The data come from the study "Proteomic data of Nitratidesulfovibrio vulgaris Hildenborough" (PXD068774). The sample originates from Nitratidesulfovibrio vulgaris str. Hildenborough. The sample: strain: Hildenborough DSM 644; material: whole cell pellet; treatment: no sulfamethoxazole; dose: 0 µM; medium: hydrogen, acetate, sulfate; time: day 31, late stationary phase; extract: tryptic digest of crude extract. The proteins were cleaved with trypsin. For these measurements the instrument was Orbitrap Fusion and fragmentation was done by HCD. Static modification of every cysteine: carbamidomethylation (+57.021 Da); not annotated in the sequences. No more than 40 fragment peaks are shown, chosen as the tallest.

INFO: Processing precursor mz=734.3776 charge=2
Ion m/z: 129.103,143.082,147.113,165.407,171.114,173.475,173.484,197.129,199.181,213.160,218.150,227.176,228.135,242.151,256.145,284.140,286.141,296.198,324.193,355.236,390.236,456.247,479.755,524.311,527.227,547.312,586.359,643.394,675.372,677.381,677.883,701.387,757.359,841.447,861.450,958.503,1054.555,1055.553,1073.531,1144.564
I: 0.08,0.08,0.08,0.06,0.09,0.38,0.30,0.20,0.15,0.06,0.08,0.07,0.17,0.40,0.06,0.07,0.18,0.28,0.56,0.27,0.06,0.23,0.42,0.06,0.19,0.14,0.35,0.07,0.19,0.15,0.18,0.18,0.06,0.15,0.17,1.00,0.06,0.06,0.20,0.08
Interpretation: [-17.0265]-QLVADPWQDITAK (confidence 99%)
Mods: cyclisation to pyroglutamate on the N-terminus
Calculated monoisotopic mass: 1466.7405 Da
Error: +0.1 ppm
Backbone bonds with an ion: 8 of 12
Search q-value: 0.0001
Organism: Nitratidesulfovibrio vulgaris
Neutral mass: 1466.741 Da
Order not fixed by the main ion series: Q1-V3, D9-T11
What each peak is: 129.103 [y1-H2O]; 147.113 [y1]; 171.114 [int(VA)]; 197.129 [a2]; 213.160 [int(LV)]; 218.150 [y2]; 256.145 [int(PW-CO)]; 284.140 [int(PW)]; 286.141 [int(VAD)]; 296.198 [a3]; 324.193 [b3]; 479.755 [y8^2]; 527.227 [int(DPWQ)]; 547.312 [y5]; 675.372 [y6]; 861.450 [y7]; 958.503 [y8]; 1073.531 [y9]; 1144.564 [y10]